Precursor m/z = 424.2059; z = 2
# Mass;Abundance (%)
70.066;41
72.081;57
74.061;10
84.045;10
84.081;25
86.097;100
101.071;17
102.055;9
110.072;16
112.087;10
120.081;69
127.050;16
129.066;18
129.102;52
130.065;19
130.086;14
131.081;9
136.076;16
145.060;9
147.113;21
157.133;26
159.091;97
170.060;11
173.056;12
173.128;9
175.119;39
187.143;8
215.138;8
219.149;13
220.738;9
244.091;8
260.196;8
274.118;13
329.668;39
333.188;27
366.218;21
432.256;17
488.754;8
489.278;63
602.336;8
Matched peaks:
72.081 → imm. V
112.087 → imm. R-NH3
145.060 → a_2+
159.091 → imm. W
173.056 → b_2+
175.119 → y_1+
329.668 → y_6-NH3++
333.188 → y_3+
432.256 → y_4+
489.278 → y_5+
Rank 1: GDWGVASR
Confidence: 99%
Lower-ranked matches: none found
Modified residues: none
Chemical formula: C36H54N12O12
Calculated mass: 846.3984 Da
Error: -1.4 ppm
Precursor neutral mass: 846.397 Da
Residues the ladder does not order: G1-D2, A6-S7

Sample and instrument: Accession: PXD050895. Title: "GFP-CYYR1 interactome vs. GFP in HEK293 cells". The sample material stems from Homo sapiens. Sample conditions: strain: HEK293; material: cell lysate; extract: GFP-Trap affinity pull-down. Protein digestion was performed with trypsin. The mass spectrometer used was Q Exactive HF-X, with HCD as the fragmentation method.